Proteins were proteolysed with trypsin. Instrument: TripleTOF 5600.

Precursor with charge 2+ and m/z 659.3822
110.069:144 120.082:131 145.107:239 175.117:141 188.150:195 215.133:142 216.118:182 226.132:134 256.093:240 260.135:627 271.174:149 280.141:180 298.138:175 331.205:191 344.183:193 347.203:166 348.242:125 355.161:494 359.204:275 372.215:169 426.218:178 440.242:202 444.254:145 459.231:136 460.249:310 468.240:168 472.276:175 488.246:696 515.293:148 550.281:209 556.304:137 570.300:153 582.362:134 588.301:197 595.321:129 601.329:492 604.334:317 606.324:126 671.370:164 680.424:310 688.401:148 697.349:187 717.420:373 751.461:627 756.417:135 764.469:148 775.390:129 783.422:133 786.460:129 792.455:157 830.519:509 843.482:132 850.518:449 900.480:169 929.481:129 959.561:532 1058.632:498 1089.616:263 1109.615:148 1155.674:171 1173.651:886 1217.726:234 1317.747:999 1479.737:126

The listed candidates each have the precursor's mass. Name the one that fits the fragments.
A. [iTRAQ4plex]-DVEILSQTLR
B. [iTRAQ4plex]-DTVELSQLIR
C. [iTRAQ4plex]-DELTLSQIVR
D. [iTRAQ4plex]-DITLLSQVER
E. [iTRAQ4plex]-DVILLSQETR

A.

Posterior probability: 99%
Ion assignments: {"y1": 175.117, "b1": 260.135, "y2-NH3": 271.174, "a2": 331.205, "b2": 359.204, "a3": 460.249, "b3": 488.246, "b4": 601.329, "y5": 604.334, "y6": 717.420, "b6-H2O": 783.422, "y7": 830.519, "y8": 959.561, "y9": 1058.632, "parent": 1317.747}